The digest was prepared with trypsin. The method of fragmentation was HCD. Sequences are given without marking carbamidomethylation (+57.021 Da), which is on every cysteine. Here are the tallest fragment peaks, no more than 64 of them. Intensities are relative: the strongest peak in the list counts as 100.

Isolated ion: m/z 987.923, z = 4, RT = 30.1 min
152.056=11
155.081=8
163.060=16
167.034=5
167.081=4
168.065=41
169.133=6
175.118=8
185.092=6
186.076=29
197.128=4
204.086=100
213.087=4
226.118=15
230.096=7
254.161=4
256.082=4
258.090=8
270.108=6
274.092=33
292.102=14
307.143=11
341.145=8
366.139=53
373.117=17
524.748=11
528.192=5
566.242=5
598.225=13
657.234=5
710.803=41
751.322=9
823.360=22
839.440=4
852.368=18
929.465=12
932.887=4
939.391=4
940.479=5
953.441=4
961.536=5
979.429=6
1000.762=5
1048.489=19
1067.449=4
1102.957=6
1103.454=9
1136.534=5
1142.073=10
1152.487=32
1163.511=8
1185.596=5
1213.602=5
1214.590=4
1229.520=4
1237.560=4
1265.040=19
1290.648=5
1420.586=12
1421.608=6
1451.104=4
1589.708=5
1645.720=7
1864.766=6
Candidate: RPGASIQETCISCECDPDGAVPGAPCDPVTGQCVCK (0.90)
Modifications: only the fixed ones; Chemical formula: C157H254N48O59S6; Bond coverage: 17 of 35; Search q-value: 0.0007; Measured neutral mass: 3947.663 Da; Order not shown by the fragments: R1-P2, G3-E8, C10-I11, S12-E14, C15-D16, P17-G19, P22-G23, P25-C26, P28-V29, G31-Q32, C33-V34, C35-K36
Annotation:
226.118  int. PGA
254.161  b2
270.108  int. PDG
307.143  y2
341.145  int. PDGA
373.117  int. CDP
524.748  y9^2
566.242  y4
598.225  int. PGAPCD
710.803  y12^2
751.322  y6
823.360  y15^2
839.440  b8
852.368  y7
932.887  b16^2
940.479  b9
1048.489  y9
1067.449  b19^2
1102.957  b20^2
1103.454  b20^2 M+1
1152.487  b21^2
1163.511  y10
1185.596  a11
1213.602  b11
1229.520  b23^2
1265.040  b24^2
1420.586  y12
1451.104  b27^2
1589.708  b14
1645.720  y15
1864.766  b16